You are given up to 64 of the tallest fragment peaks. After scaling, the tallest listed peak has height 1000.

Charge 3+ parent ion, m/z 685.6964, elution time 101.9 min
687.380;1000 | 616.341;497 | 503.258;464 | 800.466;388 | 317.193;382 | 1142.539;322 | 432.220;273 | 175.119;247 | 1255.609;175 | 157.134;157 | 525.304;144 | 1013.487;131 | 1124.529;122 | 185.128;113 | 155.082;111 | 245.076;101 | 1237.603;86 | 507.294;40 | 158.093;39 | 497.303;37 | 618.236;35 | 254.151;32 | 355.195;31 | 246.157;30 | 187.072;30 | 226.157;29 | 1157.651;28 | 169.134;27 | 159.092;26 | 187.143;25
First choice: GPVTGIGSASADELIAIADAAR
Conf.: confident
Chemical formula: C87H147N25O32; Calculated mass: 2054.0644 Da; Precursor mass error: +1.4 ppm; Intensity explained: 97%; Bond coverage: 14 of 21; Precursor neutral mass: 2054.067 Da
Annotation: y1+ +R = 175.119 | y2+ +A = 246.157 | y3+ +A = 317.193 | y4+ +D = 432.220 | y5+ +A = 503.258 | y6+ +I = 616.341 | y7+ +A = 687.380 | y8+ +I = 800.466 | b2+ +GP = 155.082 | b3+ +V = 254.151 | b4+ +T = 355.195 | b6+ +GI = 525.304 | b12+ = 1013.487 | b13+ +E = 1142.539 | b14+ +L = 1255.609 | y1-NH3+ = 158.093 | b6-H2O+ = 507.294 | b13-H2O+ = 1124.529 | b14-H2O+ = 1237.603 | a3+ = 226.157 | internal IA-CO = 157.134 | internal IA = 185.128 | internal AD = 187.072 | internal DE = 245.076

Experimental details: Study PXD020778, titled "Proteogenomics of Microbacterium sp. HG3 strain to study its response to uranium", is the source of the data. The sample is from Microbacterium sp. Recorded for this sample: strain: HG3. enzyme=trypsin. Spectra from Q Exactive HF.